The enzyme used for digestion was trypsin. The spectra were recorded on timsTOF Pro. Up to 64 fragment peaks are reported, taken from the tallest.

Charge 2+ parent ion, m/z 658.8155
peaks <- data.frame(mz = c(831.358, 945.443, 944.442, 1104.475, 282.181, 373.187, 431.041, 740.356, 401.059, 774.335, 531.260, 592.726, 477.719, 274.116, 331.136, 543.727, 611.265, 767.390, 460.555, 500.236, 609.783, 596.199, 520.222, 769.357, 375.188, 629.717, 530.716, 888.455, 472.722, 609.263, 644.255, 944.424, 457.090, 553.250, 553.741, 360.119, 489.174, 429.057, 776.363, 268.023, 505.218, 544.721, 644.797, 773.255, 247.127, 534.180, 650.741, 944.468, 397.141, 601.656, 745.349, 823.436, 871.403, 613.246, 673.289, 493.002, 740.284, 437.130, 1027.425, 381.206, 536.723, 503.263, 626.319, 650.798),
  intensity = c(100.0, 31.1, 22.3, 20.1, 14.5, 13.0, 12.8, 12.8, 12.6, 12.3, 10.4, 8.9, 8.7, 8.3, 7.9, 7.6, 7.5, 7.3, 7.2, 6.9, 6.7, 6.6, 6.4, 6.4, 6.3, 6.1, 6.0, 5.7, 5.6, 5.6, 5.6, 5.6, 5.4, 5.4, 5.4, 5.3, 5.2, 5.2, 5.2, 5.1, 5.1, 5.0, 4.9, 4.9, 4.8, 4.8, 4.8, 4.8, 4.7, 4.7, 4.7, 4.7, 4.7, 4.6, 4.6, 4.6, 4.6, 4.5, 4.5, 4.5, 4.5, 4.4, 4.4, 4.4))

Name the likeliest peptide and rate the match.
  VLC[Carbamidomethyl]IGNENNQR, 0.99

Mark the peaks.
531.260 -> y4; 774.335 -> y6; 831.358 -> y7; 944.442 -> y8; 472.722 -> y8^2+; 1104.475 -> y9; 373.187 -> b3; 543.727 -> y9-H2O^2+; 769.357 -> b7-NH3; 331.136 -> C[Carbamidomethyl]IG internal

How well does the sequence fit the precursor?
The calculated m/z comes out at 658.8224, for an error of -10.5 ppm.

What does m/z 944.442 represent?
The peak at m/z 944.442 is y8: the last 8 residues (IGNENNQR), charge 1+.